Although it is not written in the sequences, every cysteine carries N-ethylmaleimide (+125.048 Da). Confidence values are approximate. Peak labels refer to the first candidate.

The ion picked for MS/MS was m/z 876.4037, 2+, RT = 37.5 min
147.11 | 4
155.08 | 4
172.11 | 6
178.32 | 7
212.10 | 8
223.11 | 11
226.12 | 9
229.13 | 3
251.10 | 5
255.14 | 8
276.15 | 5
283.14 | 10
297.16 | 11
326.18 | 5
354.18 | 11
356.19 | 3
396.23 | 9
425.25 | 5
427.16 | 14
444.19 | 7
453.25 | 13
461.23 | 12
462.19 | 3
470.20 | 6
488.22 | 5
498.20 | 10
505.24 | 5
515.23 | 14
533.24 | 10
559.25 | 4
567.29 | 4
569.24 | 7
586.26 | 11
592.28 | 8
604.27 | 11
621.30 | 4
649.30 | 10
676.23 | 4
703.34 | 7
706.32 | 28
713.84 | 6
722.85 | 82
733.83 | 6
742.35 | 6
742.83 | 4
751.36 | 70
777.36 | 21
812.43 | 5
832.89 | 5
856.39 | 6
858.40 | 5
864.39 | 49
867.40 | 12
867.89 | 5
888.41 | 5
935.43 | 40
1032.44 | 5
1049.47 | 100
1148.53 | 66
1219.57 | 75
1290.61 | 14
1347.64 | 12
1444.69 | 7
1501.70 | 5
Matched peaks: 1049.47 [y11]; 722.85 [y16^2+]; 1219.57 [y13]; 751.36 [y17^2+]; 1148.53 [y12]; 864.39 [y9]; 935.43 [y10]; 706.32 [y7]; 777.36 [y8]; 515.23 [b6-H2O]; 1290.61 [y14]; 461.23 [y4]; 1347.64 [y15]; 867.40 [p-H2O^2+]; 604.27 [b7]; 297.16 [int. PGAA]; 586.26 [b7-H2O]; 223.11 [a2]; 649.30 [y6]; 533.24 [b6]; 283.14 [int. GPGA]; 226.12 [int. PGA]; 396.23 [int. PGAAV]; 592.28 [y5]; 212.10 [int. GPG]; 1444.69 [y16]; 444.19 [b5-H2O]; 703.34 [b8]; 742.35 [y17-H2O^2+]; 713.84 [y16-H2O^2+]; 832.89 [y18^2+]; 1501.70 [y17]; 505.24 [a6]; 867.89 [p-NH3^2+]; 276.15 [y2]; 1032.44 [y11-NH3]; 251.10 [b2]; 888.41 [b10]; 147.11 [y1]; 155.08 [int. GP]; 462.19 [b5]; 356.19 [int. AAVN]
Call: SYGPGAAVNASAGGMGQEK (0.99)
PTMs: none; Error: -0.9 ppm; Share of listed intensity explained: 85%; Bonds covered: 17 of 18; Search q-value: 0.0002; Protein: cAMP-dependent protein kinase regulatory subunit (FGENESH: predicted gene_6.472, A0A0K3CD72); Position in protein: 511-529; Measured neutral mass: 1750.793 Da

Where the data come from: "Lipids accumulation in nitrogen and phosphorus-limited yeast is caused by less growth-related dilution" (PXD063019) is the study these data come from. Organisms in this study: Yarrowia lipolytica and Rhodotorula toruloides. Recorded for this sample: strain: IFO0880; material: cells; method: label-free data-dependent acquisition, Orbitrap Fusion Lumos. Enzymatic digestion was performed using trypsin. Fragmentation method: HCD.